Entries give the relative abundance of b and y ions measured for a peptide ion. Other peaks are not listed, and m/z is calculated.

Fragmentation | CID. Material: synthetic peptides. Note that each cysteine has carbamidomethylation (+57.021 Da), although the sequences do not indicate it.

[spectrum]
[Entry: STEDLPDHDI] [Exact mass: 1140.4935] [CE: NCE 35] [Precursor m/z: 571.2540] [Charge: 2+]
Mass & Intensity & label \\
189.087 & 5 & b(2) \\
247.129 & 1 & y(2) \\
318.130 & 2 & b(3) \\
384.188 & 4 & y(3) \\
433.157 & 11 & b(4) \\
448.193 & 2 & b(8)++ \\
477.214 & 9 & y(8)++ \\
499.215 & 3 & y(4) \\
505.707 & 11 & b(9)++ \\
527.738 & 26 & y(9)++ \\
546.241 & 50 & b(5) \\
596.267 & 100 & y(5) \\
709.352 & 13 & y(6) \\
824.378 & 18 & y(7) \\
895.379 & 1 & b(8) \\
953.421 & 17 & y(8) \\
1010.406 & 2 & b(9) \\

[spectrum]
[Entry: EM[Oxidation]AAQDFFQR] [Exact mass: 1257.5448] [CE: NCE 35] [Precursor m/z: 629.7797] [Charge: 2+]
Mass & Intensity & label \\
277.085 & 6 & b(2) \\
303.178 & 31 & y(2) \\
348.122 & 4 & b(3) \\
356.674 & 2 & y(5)++ \\
419.159 & 6 & b(4) \\
420.704 & 4 & y(6)++ \\
450.246 & 69 & y(3) \\
456.222 & 5 & y(7)++ \\
491.741 & 14 & y(8)++ \\
547.218 & 5 & b(5) \\
565.258 & 5 & y(9)++ \\
597.314 & 47 & y(4) \\
662.245 & 5 & b(6) \\
712.341 & 100 & y(5) \\
809.313 & 3 & b(7) \\
840.400 & 70 & y(6) \\
911.437 & 25 & y(7) \\
956.382 & 3 & b(8) \\
982.474 & 27 & y(8) \\
1084.440 & 4 & b(9) \\

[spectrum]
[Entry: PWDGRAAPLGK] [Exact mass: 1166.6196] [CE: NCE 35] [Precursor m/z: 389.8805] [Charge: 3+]
Mass & Intensity & label \\
147.113 & 9 & y(1) \\
159.113 & 1 & y(3)++ \\
204.134 & 13 & y(2) \\
207.639 & 1 & y(4)++ \\
284.139 & 19 & b(2) \\
306.648 & 4 & b(5)++ \\
317.218 & 2 & y(3) \\
377.685 & 21 & b(7)++ \\
385.238 & 50 & y(8)++ \\
399.166 & 56 & b(3) \\
414.271 & 10 & y(4) \\
426.212 & 14 & b(8)++ \\
442.751 & 61 & y(9)++ \\
482.754 & 11 & b(9)++ \\
485.308 & 3 & y(5) \\
511.264 & 18 & b(10)++ \\
535.791 & 100 & y(10)++ \\
556.345 & 7 & y(6) \\
754.363 & 6 & b(7) \\

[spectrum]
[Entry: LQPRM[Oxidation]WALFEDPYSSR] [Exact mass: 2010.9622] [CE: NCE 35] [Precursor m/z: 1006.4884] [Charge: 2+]
Mass & Intensity & label \\
592.783 & 3 & y(10)++ \\
609.299 & 100 & y(5) \\
724.326 & 5 & y(6) \\
885.917 & 3 & y(14)++ \\
949.946 & 2 & y(15)++ \\
1184.558 & 1 & y(10) \\
1288.651 & 3 & b(10) \\
1403.678 & 62 & b(11) \\

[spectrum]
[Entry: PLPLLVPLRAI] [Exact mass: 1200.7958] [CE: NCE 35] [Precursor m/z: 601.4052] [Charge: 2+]
Mass & Intensity & label \\
211.144 & 6 & b(2) \\
308.197 & 1 & b(3) \\
421.281 & 4 & b(4) \\
472.324 & 1 & y(4) \\
496.337 & 100 & y(9)++ \\
500.339 & 3 & b(9)++ \\
534.365 & 15 & b(5) \\
535.858 & 8 & b(10)++ \\
552.879 & 2 & y(10)++ \\
569.377 & 37 & y(5) \\
633.433 & 18 & b(6) \\
668.445 & 19 & y(6) \\
781.529 & 23 & y(7) \\
894.614 & 2 & y(8) \\
991.666 & 32 & y(9) \\

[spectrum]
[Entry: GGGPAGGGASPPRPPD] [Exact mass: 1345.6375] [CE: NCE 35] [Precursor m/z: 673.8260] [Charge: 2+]
Mass & Intensity & label \\
231.098 & 9 & y(2) \\
328.150 & 52 & y(3) \\
340.162 & 11 & b(5) \\
397.183 & 14 & b(6) \\
454.204 & 7 & b(7) \\
475.738 & 1 & y(10)++ \\
484.251 & 16 & y(4) \\
510.254 & 2 & b(13)++ \\
511.226 & 7 & b(8) \\
558.781 & 6 & b(14)++ \\
581.304 & 22 & y(5) \\
582.263 & 25 & b(9) \\
588.294 & 24 & y(13)++ \\
607.307 & 17 & b(15)++ \\
616.805 & 29 & y(14)++ \\
645.315 & 2 & y(15)++ \\
678.357 & 40 & y(6) \\
765.389 & 100 & y(7) \\
766.348 & 37 & b(11) \\
836.426 & 23 & y(8) \\
863.401 & 3 & b(12) \\
893.448 & 37 & y(9) \\
950.469 & 44 & y(10) \\
1007.490 & 40 & y(11) \\
1019.502 & 82 & b(13) \\
1078.528 & 2 & y(12) \\
1116.554 & 3 & b(14) \\

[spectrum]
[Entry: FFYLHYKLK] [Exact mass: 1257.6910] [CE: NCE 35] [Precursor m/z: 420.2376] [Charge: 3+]
Mass & Intensity & label \\
295.144 & 12 & b(2) \\
344.711 & 5 & y(5)++ \\
354.679 & 2 & b(5)++ \\
401.253 & 4 & y(6)++ \\
482.784 & 100 & y(7)++ \\
551.355 & 3 & y(4) \\
556.319 & 28 & y(8)++ \\
556.800 & 24 & b(8)++ \\
688.414 & 2 & y(5) \\

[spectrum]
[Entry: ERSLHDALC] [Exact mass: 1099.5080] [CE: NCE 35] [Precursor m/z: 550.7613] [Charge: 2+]
Mass & Intensity & label \\
179.048 & 27 & y(1) \\
286.151 & 2 & b(2) \\
292.133 & 21 & y(2) \\
312.167 & 2 & b(5)++ \\
363.170 & 6 & y(3) \\
364.673 & 1 & y(6)++ \\
369.680 & 27 & b(6)++ \\
373.183 & 2 & b(3) \\
405.199 & 100 & b(7)++ \\
461.741 & 75 & b(8)++ \\
478.197 & 6 & y(4) \\
486.267 & 24 & b(4) \\
615.255 & 7 & y(5) \\
623.326 & 23 & b(5) \\
738.353 & 19 & b(6) \\
809.390 & 30 & b(7) \\
815.372 & 2 & y(7) \\
922.474 & 41 & b(8) \\

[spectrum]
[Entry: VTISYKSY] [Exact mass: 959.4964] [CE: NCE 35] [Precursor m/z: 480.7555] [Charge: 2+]
Mass & Intensity & label \\
182.081 & 18 & y(1) \\
201.123 & 35 & b(2) \\
269.113 & 7 & y(2) \\
314.207 & 2 & b(3) \\
380.697 & 25 & y(6)++ \\
390.219 & 11 & b(7)++ \\
397.208 & 5 & y(3) \\
401.239 & 11 & b(4) \\
431.221 & 6 & y(7)++ \\
560.271 & 21 & y(4) \\
564.303 & 3 & b(5) \\
647.304 & 63 & y(5) \\
692.398 & 5 & b(6) \\
760.388 & 100 & y(6) \\
779.430 & 18 & b(7) \\
861.435 & 9 & y(7) \\

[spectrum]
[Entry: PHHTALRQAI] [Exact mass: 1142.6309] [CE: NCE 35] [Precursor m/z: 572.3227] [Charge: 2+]
Mass & Intensity & label \\
235.119 & 100 & b(2) \\
372.178 & 16 & b(3) \\
455.267 & 61 & y(8)++ \\
471.257 & 21 & b(8)++ \\
473.226 & 8 & b(4) \\
487.299 & 11 & y(4) \\
506.775 & 68 & b(9)++ \\
523.796 & 29 & y(9)++ \\
544.263 & 5 & b(5) \\
600.383 & 16 & y(5) \\
657.347 & 5 & b(6) \\
671.420 & 24 & y(6) \\
772.468 & 47 & y(7) \\
813.448 & 3 & b(7) \\
909.526 & 100 & y(8) \\